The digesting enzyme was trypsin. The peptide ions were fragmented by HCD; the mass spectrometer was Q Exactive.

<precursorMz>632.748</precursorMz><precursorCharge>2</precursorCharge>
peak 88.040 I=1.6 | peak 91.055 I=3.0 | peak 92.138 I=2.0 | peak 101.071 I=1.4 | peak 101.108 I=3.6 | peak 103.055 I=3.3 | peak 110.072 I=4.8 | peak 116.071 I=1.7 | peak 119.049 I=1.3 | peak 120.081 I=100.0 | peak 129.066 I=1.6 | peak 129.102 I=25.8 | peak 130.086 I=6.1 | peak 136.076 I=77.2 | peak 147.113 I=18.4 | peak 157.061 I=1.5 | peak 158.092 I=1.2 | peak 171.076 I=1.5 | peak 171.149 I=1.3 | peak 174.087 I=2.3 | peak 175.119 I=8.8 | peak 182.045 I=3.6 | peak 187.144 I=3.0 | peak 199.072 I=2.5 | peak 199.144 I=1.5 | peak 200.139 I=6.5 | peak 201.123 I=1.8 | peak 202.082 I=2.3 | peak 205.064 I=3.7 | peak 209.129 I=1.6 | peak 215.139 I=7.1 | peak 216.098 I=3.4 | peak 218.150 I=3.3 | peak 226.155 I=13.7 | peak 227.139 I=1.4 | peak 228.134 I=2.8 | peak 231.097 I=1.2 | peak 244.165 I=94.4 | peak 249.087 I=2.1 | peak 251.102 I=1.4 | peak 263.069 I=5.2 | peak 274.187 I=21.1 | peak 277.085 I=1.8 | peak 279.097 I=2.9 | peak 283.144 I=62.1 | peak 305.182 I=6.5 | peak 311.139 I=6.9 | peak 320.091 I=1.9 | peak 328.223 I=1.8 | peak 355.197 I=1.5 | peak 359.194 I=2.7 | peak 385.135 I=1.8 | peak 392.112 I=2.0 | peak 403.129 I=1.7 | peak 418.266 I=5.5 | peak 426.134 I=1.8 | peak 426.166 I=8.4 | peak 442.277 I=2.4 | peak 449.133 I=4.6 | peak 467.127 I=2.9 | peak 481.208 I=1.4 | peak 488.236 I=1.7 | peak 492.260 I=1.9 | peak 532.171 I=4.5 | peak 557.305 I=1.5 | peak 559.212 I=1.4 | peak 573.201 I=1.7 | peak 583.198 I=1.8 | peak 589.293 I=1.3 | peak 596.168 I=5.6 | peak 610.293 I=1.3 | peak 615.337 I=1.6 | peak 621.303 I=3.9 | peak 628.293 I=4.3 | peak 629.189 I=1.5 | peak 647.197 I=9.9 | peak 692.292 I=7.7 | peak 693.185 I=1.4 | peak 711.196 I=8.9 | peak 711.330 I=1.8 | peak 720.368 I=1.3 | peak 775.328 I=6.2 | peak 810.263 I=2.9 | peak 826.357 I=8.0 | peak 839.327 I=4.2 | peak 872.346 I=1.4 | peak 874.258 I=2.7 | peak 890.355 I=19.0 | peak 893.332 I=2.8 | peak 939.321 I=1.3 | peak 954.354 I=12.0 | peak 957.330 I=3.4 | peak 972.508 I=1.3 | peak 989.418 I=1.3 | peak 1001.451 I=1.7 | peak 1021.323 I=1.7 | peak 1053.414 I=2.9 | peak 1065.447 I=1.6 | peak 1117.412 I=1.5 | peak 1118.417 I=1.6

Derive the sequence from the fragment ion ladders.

The neutral mass calculated from the precursor m/z 632.748 and charge 2+ is 1263.481 Da.

With water plus a proton (19.018) as the starting point, the y ladder from the C-terminus reads:
y1 147.113: +128.095 = K
y2 244.165: +97.052 = P
y3 359.194: +115.029 = D
y4 488.236: +129.042 = E
y6 692.292: +204.056 = a mass that would fit G + M(+15.99)
y7 839.327: +147.035 = M(+15.99)
y8 954.354: +115.027 = D
y9 1117.412: +163.058 = Y
From the last y ion to the whole peptide (MH+): 147.08 = F

Beginning at a proton (1.007), read the b ions from the N-terminus:
b2 311.139: +310.132 = a mass that would fit F + Y
b3 426.166: +115.027 = D
b4 573.201: +147.035 = M(+15.99)
b(n) 1021.323: +448.122 = an unread stretch
Remainder from the last b ion to MH+ minus water: 225.16 = a mass that would fit K + P

Putting the steps together: FYDM[+15.9949][gap 204.056]EDPK. This is not a full sequence.

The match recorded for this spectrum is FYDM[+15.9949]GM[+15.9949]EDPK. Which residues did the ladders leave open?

204.056 = GM[+15.9949] (calculated 204.057)
The whole peptide comes to 1263.479 Da, against 1263.481 measured.

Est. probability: 0.99
Peak identities:
88.040: immonium D
101.108: immonium K
120.081: immonium F
129.102: y1-H2O
130.086: y1-NH3
136.076: immonium Y
147.113: y1
205.064: M[+15.9949]G internal
226.155: y2-H2O
227.139: y2-NH3
244.165: y2
251.102: YD-CO internal
263.069: DM[+15.9949] internal
277.085: M[+15.9949]E internal
279.097: YD internal
283.144: a2
311.139: b2
320.091: DM[+15.9949]G internal
359.194: y3
392.112: M[+15.9949]ED internal
426.134: YDM[+15.9949] internal
426.166: b3
449.133: GM[+15.9949]ED internal
467.127: DM[+15.9949]GM[+15.9949] internal
488.236: y4
559.212: y9^2
573.201: b4
628.293: y6-CH4SO
692.292: y6
775.328: y7-CH4SO
839.327: y7
890.355: y8-CH4SO
954.354: y8
957.330: b8-CH4SO
1021.323: b8
1053.414: y9-CH4SO
1117.412: y9
1118.417: y9 iso1